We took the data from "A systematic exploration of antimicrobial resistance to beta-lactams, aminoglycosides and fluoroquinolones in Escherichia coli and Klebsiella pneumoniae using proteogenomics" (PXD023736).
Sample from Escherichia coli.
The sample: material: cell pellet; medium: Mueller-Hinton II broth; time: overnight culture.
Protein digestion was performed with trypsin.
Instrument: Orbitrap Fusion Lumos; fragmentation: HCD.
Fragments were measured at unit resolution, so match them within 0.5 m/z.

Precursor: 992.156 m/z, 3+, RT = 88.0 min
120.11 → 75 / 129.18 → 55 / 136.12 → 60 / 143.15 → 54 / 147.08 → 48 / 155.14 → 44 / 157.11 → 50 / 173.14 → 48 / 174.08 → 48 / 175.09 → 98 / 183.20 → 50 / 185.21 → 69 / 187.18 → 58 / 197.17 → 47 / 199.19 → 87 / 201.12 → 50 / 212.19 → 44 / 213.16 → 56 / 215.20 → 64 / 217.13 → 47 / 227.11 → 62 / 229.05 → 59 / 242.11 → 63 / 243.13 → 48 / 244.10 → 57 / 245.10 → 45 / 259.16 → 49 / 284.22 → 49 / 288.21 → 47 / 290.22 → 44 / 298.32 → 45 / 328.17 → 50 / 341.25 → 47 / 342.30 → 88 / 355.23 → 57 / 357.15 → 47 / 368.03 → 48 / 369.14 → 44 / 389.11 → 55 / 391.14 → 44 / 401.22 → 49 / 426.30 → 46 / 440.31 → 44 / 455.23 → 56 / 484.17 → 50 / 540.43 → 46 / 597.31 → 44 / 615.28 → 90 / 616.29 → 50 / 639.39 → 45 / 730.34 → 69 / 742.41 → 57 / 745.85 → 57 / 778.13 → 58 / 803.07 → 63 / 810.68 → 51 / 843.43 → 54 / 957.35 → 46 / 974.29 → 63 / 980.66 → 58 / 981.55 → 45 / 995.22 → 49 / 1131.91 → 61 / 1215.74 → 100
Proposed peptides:
* VW(kyn)TDEESNQTIIAGM(ox)GELHLDIIVDR, probability 0.30
Identified fragments:
175.09 y(1)
389.11 y(3)
615.28 y(5)
730.34 y(6)
843.43 y(7)
980.66 y(8)
742.41 y(13)²⁺
778.13 y(14)²⁺
391.14 b(3)
157.11 y(1)-H2O
290.22 y(2) or b(2)
981.55 y(8)+i